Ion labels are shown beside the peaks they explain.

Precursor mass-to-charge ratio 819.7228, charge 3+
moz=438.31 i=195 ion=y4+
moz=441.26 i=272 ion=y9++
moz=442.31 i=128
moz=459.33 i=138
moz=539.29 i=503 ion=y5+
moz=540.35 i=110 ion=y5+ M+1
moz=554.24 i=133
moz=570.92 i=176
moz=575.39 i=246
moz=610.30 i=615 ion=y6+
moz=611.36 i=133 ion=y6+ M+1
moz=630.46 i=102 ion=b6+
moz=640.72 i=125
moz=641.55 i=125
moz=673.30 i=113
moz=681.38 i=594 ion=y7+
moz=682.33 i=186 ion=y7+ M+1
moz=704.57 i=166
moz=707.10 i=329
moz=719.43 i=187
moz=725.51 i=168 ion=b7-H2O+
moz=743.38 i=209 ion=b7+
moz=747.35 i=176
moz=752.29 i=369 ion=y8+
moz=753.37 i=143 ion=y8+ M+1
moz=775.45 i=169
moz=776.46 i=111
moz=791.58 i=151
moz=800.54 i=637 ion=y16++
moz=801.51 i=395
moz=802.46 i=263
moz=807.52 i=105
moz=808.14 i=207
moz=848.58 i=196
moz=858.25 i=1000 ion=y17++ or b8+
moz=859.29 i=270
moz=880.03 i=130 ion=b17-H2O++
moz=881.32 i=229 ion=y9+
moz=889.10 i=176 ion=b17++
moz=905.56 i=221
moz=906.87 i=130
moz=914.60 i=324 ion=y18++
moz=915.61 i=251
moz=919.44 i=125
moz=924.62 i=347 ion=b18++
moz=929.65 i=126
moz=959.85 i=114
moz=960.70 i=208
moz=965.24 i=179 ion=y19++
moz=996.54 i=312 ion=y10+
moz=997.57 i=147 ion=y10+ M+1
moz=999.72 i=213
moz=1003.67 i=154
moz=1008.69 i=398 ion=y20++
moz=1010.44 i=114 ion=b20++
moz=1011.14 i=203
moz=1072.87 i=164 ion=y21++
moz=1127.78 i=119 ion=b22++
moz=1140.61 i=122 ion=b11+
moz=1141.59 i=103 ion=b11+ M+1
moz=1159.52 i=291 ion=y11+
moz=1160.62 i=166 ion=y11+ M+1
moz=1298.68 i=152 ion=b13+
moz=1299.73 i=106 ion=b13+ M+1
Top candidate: TVLQSTLDPNASAYDEAAATM[Oxidation]SGK
ID confidence: 99%
Other possibilities: none close
Theoretical neutral mass: 2456.1377 Da
Error: +3.6 ppm

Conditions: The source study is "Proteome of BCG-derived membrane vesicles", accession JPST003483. Sample species: Mycobacterium tuberculosis variant bovis BCG. Recorded for this sample: strain: BCG; material: membrane vesicles; extract: SDS-PAGE in-gel tryptic digest. The peptides result from digestion with trypsin. Acquisition instrument: LTQ Orbitrap Velos Pro. MS2 resolution: low (0.5 m/z tolerance).